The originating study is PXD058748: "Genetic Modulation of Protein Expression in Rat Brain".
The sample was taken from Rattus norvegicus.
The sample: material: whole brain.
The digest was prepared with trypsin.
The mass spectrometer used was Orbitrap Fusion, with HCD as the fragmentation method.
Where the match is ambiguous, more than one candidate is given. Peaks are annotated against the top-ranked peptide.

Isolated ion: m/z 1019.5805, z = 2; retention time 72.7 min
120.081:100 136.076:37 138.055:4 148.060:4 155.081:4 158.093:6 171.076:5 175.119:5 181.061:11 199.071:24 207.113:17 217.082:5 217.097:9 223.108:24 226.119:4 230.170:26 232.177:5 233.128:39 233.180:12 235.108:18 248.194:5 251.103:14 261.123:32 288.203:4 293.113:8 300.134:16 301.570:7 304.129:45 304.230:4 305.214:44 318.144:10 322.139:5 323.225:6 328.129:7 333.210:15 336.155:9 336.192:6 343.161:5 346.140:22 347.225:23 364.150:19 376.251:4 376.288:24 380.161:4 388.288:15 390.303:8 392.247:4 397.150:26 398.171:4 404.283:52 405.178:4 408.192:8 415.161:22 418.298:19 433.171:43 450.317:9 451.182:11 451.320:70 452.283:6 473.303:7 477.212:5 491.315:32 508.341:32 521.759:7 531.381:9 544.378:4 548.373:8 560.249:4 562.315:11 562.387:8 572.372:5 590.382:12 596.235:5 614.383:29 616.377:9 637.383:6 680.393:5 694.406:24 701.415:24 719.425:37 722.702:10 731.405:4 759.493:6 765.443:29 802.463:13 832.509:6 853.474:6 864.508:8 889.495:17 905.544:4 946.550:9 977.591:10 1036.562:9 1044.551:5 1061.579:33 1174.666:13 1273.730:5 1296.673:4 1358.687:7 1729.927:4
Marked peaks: {"y1": 451.320, "y2": 508.341, "y3": 637.383, "y4": 694.406, "y5": 765.443, "y6": 864.508, "y7": 977.591, "b1": 404.283, "b2": 491.315, "b3": 590.382, "b4": 719.425, "b5": 832.509, "b6": 946.550, "b7": 1061.579, "b8": 1174.666, "b9": 1273.730, "b2-18": 473.303, "b3-18": 572.372, "b4-18": 701.415, "b7-17": 1044.551, "a1": 376.288, "a3": 562.387, "int(LND)": 343.161, "cleaved tag": 305.214}
Interpretation: (+304.21)-VSVELNDLVAGEGK(+304.21) [90%]
Elemental formula: C77[13C]14H154N18[15N]4O29; Monoisotopic mass: 2037.1603 Da; Intensity explained: 34%; Protein match: Solute carrier family 38 member 10 (Slc38a10, E9PT23); Location: 606-619; Precursor neutral mass: 2037.146 Da